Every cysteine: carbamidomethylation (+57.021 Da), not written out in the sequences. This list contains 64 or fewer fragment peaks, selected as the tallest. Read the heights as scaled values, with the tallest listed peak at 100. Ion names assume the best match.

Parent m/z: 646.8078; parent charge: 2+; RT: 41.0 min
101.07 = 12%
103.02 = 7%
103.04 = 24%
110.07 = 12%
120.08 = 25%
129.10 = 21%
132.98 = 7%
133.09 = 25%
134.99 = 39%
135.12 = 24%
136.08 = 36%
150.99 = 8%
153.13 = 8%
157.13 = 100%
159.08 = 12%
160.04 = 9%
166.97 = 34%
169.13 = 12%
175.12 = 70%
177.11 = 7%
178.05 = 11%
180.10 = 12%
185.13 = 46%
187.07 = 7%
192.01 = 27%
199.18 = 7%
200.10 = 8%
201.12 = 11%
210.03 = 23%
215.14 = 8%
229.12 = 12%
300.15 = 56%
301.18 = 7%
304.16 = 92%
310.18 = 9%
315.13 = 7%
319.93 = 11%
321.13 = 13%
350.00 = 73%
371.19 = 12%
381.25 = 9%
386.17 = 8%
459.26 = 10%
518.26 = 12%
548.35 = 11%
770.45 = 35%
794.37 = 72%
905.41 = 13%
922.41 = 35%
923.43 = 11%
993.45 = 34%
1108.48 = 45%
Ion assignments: 157.13 is a(2); 304.16 is y(2); 794.37 is y(6); 175.12 is y(1); 300.15 is b(3); 185.13 is b(2); 1108.48 is y(9); 922.41 is y(7); 993.45 is y(8); 120.08 is imm F; 905.41 is y(7)-NH3; 229.12 is internal LD; 159.08 is internal DA-CO; 101.07 is imm Q; 518.26 is y(4); 371.19 is b(4); 201.12 is internal LD-CO; 200.10 is internal AQ; 187.07 is internal DA; 315.13 is internal DAQ
Assignment: ALDAQFEVDER (prob. 99%)
PTMs: none | Calculated monoisotopic mass: 1291.6044 Da | Error: -2.6 ppm | Organism: Mus musculus | Precursor neutral mass: 1291.601 Da | Residues the ladder does not order: A1-L2, F6-E7, V8-D9

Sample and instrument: The sample under study is from Mus musculus. The study asks whether TET1 has catalytic activity-independent functions at bivalent genes in mouse embryonic stem cells by mapping its protein interactome. FLAG-tagged TET1 immunoprecipitates were compared with empty-vector immunoprecipitates by SILAC, in two label-swapped biological replicates. Conditions of this sample: material: embryonic stem cells; silac mix: Tet1 FLAG IP (light) vs empty vector IP (heavy). Peptides were generated by digestion with trypsin. Fragmentation was carried out by HCD, with LTQ Orbitrap Velos as the instrument.